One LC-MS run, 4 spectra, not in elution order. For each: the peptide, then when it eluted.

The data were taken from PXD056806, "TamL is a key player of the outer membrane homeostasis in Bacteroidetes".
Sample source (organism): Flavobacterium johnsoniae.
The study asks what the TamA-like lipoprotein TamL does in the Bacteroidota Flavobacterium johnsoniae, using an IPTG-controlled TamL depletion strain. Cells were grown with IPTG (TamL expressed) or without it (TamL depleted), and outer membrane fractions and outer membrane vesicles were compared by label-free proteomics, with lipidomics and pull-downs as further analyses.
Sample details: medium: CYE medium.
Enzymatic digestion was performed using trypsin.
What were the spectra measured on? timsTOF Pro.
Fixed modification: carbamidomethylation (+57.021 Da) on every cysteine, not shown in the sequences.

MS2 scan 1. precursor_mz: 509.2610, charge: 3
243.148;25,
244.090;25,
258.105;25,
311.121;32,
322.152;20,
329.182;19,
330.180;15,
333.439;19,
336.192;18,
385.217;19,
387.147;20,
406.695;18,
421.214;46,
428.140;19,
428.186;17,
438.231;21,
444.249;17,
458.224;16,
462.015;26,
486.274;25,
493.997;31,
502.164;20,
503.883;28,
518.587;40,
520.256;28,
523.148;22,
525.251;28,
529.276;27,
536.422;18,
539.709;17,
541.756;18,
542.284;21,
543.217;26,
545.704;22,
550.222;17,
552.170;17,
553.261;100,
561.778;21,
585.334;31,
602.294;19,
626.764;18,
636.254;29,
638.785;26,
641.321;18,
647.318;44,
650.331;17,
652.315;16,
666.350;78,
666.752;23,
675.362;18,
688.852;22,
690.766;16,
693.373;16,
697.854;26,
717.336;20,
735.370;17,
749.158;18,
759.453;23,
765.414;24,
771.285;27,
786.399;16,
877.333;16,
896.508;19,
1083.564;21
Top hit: KNEFQNVLDQYK
Assignment confidence: firm
Assigned peaks:
243.148;25 <b(2)>,
244.090;25 <n/a>,
258.105;25 <n/a>,
311.121;32 <n/a>,
322.152;20 <n/a>,
329.182;19 <n/a>,
330.180;15 <n/a>,
333.439;19 <n/a>,
336.192;18 <n/a>,
385.217;19 <n/a>,
387.147;20 <n/a>,
406.695;18 <n/a>,
421.214;46 <y(3)-NH3>,
428.140;19 <n/a>,
428.186;17 <n/a>,
438.231;21 <y(3)>,
444.249;17 <n/a>,
458.224;16 <n/a>,
462.015;26 <n/a>,
486.274;25 <n/a>,
493.997;31 <n/a>,
502.164;20 <n/a>,
503.883;28 <n/a>,
518.587;40 <n/a>,
520.256;28 <n/a>,
523.148;22 <n/a>,
525.251;28 <n/a>,
529.276;27 <n/a>,
536.422;18 <n/a>,
539.709;17 <n/a>,
541.756;18 <n/a>,
542.284;21 <n/a>,
543.217;26 <n/a>,
545.704;22 <n/a>,
550.222;17 <n/a>,
552.170;17 <n/a>,
553.261;100 <y(4)>,
561.778;21 <n/a>,
585.334;31 <n/a>,
602.294;19 <n/a>,
626.764;18 <n/a>,
636.254;29 <n/a>,
638.785;26 <n/a>,
641.321;18 <n/a>,
647.318;44 <b(5)>,
650.331;17 <n/a>,
652.315;16 <n/a>,
666.350;78 <y(5)>,
666.752;23 <n/a>,
675.362;18 <n/a>,
688.852;22 <n/a>,
690.766;16 <n/a>,
693.373;16 <n/a>,
697.854;26 <n/a>,
717.336;20 <n/a>,
735.370;17 <n/a>,
749.158;18 <n/a>,
759.453;23 <n/a>,
765.414;24 <y(6)>,
771.285;27 <n/a>,
786.399;16 <n/a>,
877.333;16 <n/a>,
896.508;19 <n/a>,
1083.564;21 <n/a>
RT: 54.5 min

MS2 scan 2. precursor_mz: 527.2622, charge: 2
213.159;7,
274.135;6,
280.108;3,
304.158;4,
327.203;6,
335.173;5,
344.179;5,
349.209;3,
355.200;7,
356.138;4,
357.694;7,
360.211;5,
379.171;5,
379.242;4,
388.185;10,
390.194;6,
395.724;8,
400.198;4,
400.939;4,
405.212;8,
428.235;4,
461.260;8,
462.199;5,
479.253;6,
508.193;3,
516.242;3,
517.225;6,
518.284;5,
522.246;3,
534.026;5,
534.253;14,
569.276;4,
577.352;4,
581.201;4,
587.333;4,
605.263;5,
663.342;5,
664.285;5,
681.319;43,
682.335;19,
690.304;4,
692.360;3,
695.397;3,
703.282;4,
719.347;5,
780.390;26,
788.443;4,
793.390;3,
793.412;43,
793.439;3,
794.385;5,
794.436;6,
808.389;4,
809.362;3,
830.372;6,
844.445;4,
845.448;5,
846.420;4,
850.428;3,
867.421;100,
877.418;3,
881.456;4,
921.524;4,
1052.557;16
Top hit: SVSVFETER
Assignment confidence: firm
Assigned peaks:
213.159;7 <n/a>,
274.135;6 <b(3)>,
280.108;3 <n/a>,
304.158;4 <y(2)>,
327.203;6 <n/a>,
335.173;5 <n/a>,
344.179;5 <n/a>,
349.209;3 <n/a>,
355.200;7 <b(4)-H2O>,
356.138;4 <n/a>,
357.694;7 <n/a>,
360.211;5 <n/a>,
379.171;5 <n/a>,
379.242;4 <n/a>,
388.185;10 <y(3)-NH3>,
390.194;6 <n/a>,
395.724;8 <n/a>,
400.198;4 <n/a>,
400.939;4 <n/a>,
405.212;8 <y(3)>,
428.235;4 <n/a>,
461.260;8 <n/a>,
462.199;5 <n/a>,
479.253;6 <n/a>,
508.193;3 <n/a>,
516.242;3 <y(4)-H2O>,
517.225;6 <y(4)-NH3>,
518.284;5 <n/a>,
522.246;3 <n/a>,
534.026;5 <n/a>,
534.253;14 <y(4)>,
569.276;4 <n/a>,
577.352;4 <n/a>,
581.201;4 <n/a>,
587.333;4 <n/a>,
605.263;5 <n/a>,
663.342;5 <n/a>,
664.285;5 <y(5)-NH3>,
681.319;43 <y(5)>,
682.335;19 <n/a>,
690.304;4 <n/a>,
692.360;3 <n/a>,
695.397;3 <n/a>,
703.282;4 <n/a>,
719.347;5 <n/a>,
780.390;26 <y(6)>,
788.443;4 <n/a>,
793.390;3 <n/a>,
793.412;43 <n/a>,
793.439;3 <n/a>,
794.385;5 <n/a>,
794.436;6 <n/a>,
808.389;4 <n/a>,
809.362;3 <n/a>,
830.372;6 <n/a>,
844.445;4 <n/a>,
845.448;5 <n/a>,
846.420;4 <n/a>,
850.428;3 <n/a>,
867.421;100 <y(7)>,
877.418;3 <n/a>,
881.456;4 <n/a>,
921.524;4 <n/a>,
1052.557;16 <n/a>
RT: 34.5 min

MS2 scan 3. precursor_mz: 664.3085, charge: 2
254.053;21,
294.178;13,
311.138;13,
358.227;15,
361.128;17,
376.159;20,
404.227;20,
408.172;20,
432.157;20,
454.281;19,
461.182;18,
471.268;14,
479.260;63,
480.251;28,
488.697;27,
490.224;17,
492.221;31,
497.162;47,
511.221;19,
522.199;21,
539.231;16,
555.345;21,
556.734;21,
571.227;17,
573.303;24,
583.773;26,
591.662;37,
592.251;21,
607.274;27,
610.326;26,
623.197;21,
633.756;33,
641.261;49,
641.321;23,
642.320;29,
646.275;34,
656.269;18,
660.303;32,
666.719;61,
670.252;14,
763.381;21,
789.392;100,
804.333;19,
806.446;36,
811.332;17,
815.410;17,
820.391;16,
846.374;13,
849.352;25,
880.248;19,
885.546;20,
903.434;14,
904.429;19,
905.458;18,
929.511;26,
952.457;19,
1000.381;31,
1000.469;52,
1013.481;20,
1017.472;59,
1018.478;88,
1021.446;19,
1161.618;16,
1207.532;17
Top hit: YFNNFYGQFK
Assignment confidence: firm
Assigned peaks:
254.053;21 <n/a>,
294.178;13 <y(2)>,
311.138;13 <b(2)>,
358.227;15 <n/a>,
361.128;17 <n/a>,
376.159;20 <internal-FNN>,
404.227;20 <y(3)-H2O>,
408.172;20 <n/a>,
432.157;20 <n/a>,
454.281;19 <n/a>,
461.182;18 <n/a>,
471.268;14 <n/a>,
479.260;63 <y(4)>,
480.251;28 <n/a>,
488.697;27 <n/a>,
490.224;17 <n/a>,
492.221;31 <n/a>,
497.162;47 <n/a>,
511.221;19 <n/a>,
522.199;21 <b(4)-NH3>,
539.231;16 <n/a>,
555.345;21 <n/a>,
556.734;21 <n/a>,
571.227;17 <n/a>,
573.303;24 <n/a>,
583.773;26 <n/a>,
591.662;37 <n/a>,
592.251;21 <n/a>,
607.274;27 <n/a>,
610.326;26 <n/a>,
623.197;21 <n/a>,
633.756;33 <n/a>,
641.261;49 <n/a>,
641.321;23 <n/a>,
642.320;29 <y(5)>,
646.275;34 <n/a>,
656.269;18 <n/a>,
660.303;32 <n/a>,
666.719;61 <n/a>,
670.252;14 <n/a>,
763.381;21 <n/a>,
789.392;100 <y(6)>,
804.333;19 <n/a>,
806.446;36 <n/a>,
811.332;17 <n/a>,
815.410;17 <n/a>,
820.391;16 <n/a>,
846.374;13 <n/a>,
849.352;25 <b(6)>,
880.248;19 <n/a>,
885.546;20 <n/a>,
903.434;14 <y(7)>,
904.429;19 <n/a>,
905.458;18 <n/a>,
929.511;26 <n/a>,
952.457;19 <n/a>,
1000.381;31 <n/a>,
1000.469;52 <n/a>,
1013.481;20 <n/a>,
1017.472;59 <y(8)>,
1018.478;88 <n/a>,
1021.446;19 <n/a>,
1161.618;16 <n/a>,
1207.532;17 <n/a>
RT: 61.9 min

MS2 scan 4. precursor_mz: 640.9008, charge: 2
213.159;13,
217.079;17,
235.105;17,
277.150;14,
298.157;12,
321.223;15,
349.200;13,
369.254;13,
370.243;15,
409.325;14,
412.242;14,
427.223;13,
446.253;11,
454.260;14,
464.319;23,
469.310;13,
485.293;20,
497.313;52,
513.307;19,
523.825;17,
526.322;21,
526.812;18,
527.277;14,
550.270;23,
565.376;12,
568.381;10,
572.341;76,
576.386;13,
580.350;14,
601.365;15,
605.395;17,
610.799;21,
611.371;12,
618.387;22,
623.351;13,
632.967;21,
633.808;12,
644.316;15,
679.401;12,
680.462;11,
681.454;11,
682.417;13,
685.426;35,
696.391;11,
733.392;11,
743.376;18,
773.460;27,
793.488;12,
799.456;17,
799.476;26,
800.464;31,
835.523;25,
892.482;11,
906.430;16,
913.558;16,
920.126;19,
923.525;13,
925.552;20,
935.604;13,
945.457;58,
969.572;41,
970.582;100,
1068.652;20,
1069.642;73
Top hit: VLVGLNIKPINT
Assignment confidence: firm
Assigned peaks:
213.159;13 <b(2)>,
217.079;17 <y(2)-NH3>,
235.105;17 <n/a>,
277.150;14 <n/a>,
298.157;12 <n/a>,
321.223;15 <n/a>,
349.200;13 <n/a>,
369.254;13 <b(4)>,
370.243;15 <n/a>,
409.325;14 <n/a>,
412.242;14 <n/a>,
427.223;13 <y(4)-NH3>,
446.253;11 <n/a>,
454.260;14 <n/a>,
464.319;23 <b(5)-H2O>,
469.310;13 <n/a>,
485.293;20 <y(9)^2>,
497.313;52 <n/a>,
513.307;19 <n/a>,
523.825;17 <n/a>,
526.322;21 <n/a>,
526.812;18 <n/a>,
527.277;14 <n/a>,
550.270;23 <n/a>,
565.376;12 <n/a>,
568.381;10 <n/a>,
572.341;76 <y(5)>,
576.386;13 <n/a>,
580.350;14 <n/a>,
601.365;15 <n/a>,
605.395;17 <n/a>,
610.799;21 <n/a>,
611.371;12 <n/a>,
618.387;22 <n/a>,
623.351;13 <n/a>,
632.967;21 <n/a>,
633.808;12 <n/a>,
644.316;15 <n/a>,
679.401;12 <n/a>,
680.462;11 <n/a>,
681.454;11 <n/a>,
682.417;13 <n/a>,
685.426;35 <y(6)>,
696.391;11 <n/a>,
733.392;11 <n/a>,
743.376;18 <n/a>,
773.460;27 <n/a>,
793.488;12 <n/a>,
799.456;17 <n/a>,
799.476;26 <y(7)>,
800.464;31 <n/a>,
835.523;25 <n/a>,
892.482;11 <n/a>,
906.430;16 <n/a>,
913.558;16 <n/a>,
920.126;19 <n/a>,
923.525;13 <n/a>,
925.552;20 <n/a>,
935.604;13 <n/a>,
945.457;58 <n/a>,
969.572;41 <y(9)>,
970.582;100 <n/a>,
1068.652;20 <y(10)>,
1069.642;73 <n/a>
RT: 70.7 min